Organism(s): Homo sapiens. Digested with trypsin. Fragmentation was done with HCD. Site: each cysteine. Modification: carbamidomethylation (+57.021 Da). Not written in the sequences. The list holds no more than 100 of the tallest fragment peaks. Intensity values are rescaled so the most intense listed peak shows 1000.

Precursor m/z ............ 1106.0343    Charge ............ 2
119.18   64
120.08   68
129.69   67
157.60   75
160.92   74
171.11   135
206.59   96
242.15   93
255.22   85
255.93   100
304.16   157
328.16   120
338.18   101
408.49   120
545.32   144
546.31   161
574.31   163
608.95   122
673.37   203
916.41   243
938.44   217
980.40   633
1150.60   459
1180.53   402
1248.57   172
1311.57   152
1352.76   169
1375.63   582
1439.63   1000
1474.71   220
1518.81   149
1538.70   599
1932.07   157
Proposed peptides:
1. VAAQGFVVGAMTVGM(ox)GYSMYR (prob. 45%)
2. VAAQGFVVGAMTVGMGYSM(ox)YR (prob. 40%)
Organism: Homo sapiens | Precursor neutral mass: 2210.054 Da
Interpreted peaks, assuming the first: 120.08 [Imm-F], 171.11 [b2], 242.15 [b3], 328.16 [int AAQG], 338.18 [y2], 546.31 [a6], 574.31 [b6], 673.37 [b7], 916.41 [y8-CH4SO], 980.40 [y8], 1180.53 [y10], 1311.57 [y11], 1375.63 [y13-CH4SO], 1439.63 [y13], 1474.71 [b16-H2O], 1538.70 [y14]